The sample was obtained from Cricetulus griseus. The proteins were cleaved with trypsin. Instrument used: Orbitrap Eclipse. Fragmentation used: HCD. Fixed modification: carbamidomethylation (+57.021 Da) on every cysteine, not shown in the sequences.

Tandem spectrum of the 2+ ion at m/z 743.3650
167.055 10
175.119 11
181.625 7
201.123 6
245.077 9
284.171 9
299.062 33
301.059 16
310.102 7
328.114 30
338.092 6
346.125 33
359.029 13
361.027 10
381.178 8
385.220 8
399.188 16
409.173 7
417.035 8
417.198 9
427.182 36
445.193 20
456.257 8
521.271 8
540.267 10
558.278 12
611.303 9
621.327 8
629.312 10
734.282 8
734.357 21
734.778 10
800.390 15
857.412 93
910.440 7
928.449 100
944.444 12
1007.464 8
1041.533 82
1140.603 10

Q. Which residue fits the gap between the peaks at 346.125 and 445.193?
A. The gap equals 99.068 and corresponds to valine (V), which has a residue mass of 99.068.

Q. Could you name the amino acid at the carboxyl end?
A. Lysine (K).

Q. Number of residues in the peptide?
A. Residues: 14.

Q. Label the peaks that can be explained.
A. 284.171: y2 +HK; 385.220: y3 +T; 456.257: y4 +A; 800.390: y7 +SQE; 857.412: y8 +G; 928.449: y9 +A; 1041.533: y10 +L; 521.271: y10^2; 1140.603: y11 +V; 621.327: y12^2 +T; 245.077: b2 +ED; 346.125: b3 +T; 445.193: b4 +V; 558.278: b5 +L; 629.312: b6 +A; 910.440: y9-H2O; 328.114: b3-H2O; 427.182: b4-H2O; 540.267: b5-H2O; 611.303: b6-H2O; 417.198: a4; 734.357: parent-H2O^2; 201.123: int TV

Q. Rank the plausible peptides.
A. EDTVLAGSQEATHK
Reliability: firm, 99%

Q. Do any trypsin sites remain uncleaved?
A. No missed cleavages.

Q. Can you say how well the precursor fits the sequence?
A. The computed m/z is 743.3626; the error is therefore +3.2 ppm.

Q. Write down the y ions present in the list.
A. y2, y3, y4, y7, y8, y9, y10, y11 and y12.